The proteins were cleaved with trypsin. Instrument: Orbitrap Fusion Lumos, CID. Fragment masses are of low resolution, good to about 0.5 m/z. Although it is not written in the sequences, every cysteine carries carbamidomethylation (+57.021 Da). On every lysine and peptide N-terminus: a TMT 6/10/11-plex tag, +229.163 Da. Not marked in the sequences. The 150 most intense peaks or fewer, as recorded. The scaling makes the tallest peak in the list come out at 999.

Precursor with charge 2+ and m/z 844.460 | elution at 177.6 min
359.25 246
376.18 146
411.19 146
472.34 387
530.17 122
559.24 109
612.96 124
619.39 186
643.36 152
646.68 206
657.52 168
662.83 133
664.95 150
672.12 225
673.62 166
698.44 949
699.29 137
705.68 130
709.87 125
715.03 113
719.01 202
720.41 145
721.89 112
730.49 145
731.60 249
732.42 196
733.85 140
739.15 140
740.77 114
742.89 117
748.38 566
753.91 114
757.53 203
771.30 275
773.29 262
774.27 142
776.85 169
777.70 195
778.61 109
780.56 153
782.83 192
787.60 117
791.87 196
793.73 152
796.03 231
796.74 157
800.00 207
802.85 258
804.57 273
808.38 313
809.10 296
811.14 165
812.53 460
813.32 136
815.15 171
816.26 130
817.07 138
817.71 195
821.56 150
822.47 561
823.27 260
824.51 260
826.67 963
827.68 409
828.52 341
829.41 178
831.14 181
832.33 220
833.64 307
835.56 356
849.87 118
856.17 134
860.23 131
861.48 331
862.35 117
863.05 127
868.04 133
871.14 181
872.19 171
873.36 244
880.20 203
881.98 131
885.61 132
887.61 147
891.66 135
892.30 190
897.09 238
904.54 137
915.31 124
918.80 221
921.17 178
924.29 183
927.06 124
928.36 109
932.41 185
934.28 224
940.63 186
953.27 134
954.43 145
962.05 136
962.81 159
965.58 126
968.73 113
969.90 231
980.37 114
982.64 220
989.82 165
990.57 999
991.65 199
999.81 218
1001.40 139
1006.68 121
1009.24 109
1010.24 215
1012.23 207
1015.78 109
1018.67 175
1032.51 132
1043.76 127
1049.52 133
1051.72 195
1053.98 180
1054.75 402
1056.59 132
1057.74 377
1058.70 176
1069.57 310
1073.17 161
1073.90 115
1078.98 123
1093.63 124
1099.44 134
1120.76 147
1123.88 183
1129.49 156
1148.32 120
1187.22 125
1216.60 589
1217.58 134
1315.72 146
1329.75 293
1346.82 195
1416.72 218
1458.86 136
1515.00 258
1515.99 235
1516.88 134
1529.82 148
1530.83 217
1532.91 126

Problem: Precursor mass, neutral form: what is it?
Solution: The neutral mass is 1686.905 Da, from (m/z − 1.00728) × 2.

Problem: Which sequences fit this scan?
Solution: ELFELEPEVTPR [0.99]

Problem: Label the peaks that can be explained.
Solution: 698.44 (y6+); 940.63 (y8+ +LE); 1069.57 (y9+ +E); 1216.60 (y10+ +F); 1329.75 (y11+ +L); 359.25 (b1+ +E); 619.39 (b3+ +LF); 748.38 (b4+ +E); 861.48 (b5+ +L); 990.57 (b6+ +E); 1315.72 (b9+ +PEV); 1416.72 (b10+ +T); 730.49 (b4-H2O+); 720.41 (a4+); 472.34 (y4+ or b2+); 835.56 (p-H2O++); 699.29 (y6+ 13C); 862.35 (b5+ 13C); 991.65 (b6+ 13C); 1217.58 (y10+ 13C)

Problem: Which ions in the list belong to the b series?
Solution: b1, b3, b4, b5, b6, b9 and b10.

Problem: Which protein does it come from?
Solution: Isoform 3 of Titin (Ttn, A2ASS6-3), residues 4081 to 4092.

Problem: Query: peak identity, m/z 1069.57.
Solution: The annotation at m/z 1069.57 is y9+, which stands for the last 9 residues (ELEPEVTPR), charge 1+.

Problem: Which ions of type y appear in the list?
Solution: y6, y8, y9, y10 and y11.